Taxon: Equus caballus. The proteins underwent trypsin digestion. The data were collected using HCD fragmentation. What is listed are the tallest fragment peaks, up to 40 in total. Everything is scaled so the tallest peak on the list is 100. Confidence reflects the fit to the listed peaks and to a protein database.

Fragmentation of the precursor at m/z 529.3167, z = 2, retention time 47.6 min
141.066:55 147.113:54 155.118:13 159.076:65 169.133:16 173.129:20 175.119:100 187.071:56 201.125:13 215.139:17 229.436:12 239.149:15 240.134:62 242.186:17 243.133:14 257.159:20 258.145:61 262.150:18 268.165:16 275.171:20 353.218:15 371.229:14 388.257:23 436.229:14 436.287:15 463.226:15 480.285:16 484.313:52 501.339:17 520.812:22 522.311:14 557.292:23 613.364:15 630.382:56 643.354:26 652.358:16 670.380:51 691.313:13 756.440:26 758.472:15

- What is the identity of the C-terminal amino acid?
  Residue: lysine (K).

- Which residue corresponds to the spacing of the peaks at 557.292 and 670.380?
  The observed gap, 113.088, agrees with the residue mass of leucine or isoleucine (L/I), 113.084.

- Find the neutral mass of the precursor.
  It is 1056.619 Da, since (m/z − 1.00728) × 2 gives that value.

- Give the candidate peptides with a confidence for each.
  #1 GELKELIQK | near certain

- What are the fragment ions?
  159.076 a2
258.145 y2-NH3
187.071 b2
630.382 y5
147.113 y1
484.313 y4-NH3
670.380 b6
557.292 b5
388.257 y3
257.159 y2-H2O
275.171 y2
215.139 int EL-CO
242.186 int LK
501.339 y4
758.472 y6
436.287 y7++
371.229 y3-NH3
243.133 int EL